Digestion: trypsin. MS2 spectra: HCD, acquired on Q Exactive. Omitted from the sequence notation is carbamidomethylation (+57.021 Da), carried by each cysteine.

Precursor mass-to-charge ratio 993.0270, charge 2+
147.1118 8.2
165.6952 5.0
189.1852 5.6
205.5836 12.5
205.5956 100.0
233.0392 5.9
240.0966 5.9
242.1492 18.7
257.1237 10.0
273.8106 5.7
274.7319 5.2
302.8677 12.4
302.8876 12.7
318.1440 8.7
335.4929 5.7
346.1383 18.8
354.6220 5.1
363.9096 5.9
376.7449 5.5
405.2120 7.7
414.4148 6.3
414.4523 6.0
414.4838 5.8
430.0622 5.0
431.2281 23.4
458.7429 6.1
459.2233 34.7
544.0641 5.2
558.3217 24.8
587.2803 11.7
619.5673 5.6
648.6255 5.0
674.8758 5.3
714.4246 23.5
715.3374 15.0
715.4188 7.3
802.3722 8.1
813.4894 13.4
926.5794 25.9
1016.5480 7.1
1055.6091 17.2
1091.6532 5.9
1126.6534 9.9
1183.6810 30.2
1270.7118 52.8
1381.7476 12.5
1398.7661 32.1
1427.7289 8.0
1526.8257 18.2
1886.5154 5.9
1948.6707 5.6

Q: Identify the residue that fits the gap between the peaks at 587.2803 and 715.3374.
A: Gap of 128.0571 observed, consistent with residue mass 128.0586 for glutamine (Q).

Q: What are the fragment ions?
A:
  147.11 y1
  242.15 int. LQ
  257.12 int. QQ
  318.14 a3
  346.14 b3
  405.21 int. YLQ
  431.23 a4
  459.22 b4
  558.32 y6
  587.28 b5
  714.42 y7
  715.34 b6
  802.37 b7
  813.49 y8
  926.58 y9
  1055.61 y10
  1126.65 y11
  1183.68 y12
  1270.71 y13
  1381.75 y14-NH3
  1398.77 y14
  1427.73 b13
  1526.83 y15

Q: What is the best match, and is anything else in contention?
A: (pyro)-QAYLQQSGAELVRPGASVK
ID confidence: 0.99